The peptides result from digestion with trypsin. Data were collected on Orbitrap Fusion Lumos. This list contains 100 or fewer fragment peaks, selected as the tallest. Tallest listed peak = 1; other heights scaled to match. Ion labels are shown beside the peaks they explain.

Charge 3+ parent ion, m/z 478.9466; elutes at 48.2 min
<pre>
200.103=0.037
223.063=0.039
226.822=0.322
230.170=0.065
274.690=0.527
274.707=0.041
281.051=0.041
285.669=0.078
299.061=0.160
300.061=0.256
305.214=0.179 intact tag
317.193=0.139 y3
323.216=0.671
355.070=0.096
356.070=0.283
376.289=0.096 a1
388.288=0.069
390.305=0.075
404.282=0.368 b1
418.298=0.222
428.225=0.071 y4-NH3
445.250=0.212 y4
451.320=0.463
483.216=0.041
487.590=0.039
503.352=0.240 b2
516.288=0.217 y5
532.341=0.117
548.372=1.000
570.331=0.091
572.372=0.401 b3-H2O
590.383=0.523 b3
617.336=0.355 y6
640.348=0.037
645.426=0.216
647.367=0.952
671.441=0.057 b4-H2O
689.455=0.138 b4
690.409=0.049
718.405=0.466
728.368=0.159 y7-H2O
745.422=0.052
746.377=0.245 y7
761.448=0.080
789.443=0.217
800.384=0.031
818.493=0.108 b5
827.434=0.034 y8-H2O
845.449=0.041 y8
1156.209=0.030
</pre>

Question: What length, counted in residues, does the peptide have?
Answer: Peptide length = 11 residues.

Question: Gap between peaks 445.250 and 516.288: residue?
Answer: Observed difference: 71.038. Matching residue: alanine (A). Residue mass: 71.037.

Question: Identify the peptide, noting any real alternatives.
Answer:
1. [TMTpro]-VVSVETAQAAR	very strong, 99%
Further peaks fit a co-eluting peptide: [TMTpro]-INDAAPPK[TMTpro], charge 3, m/z 478.62; its peaks: y1 451.320, b2 532.341, y2 548.372, y3 645.426, b3 647.367, b4 718.405, b5 789.443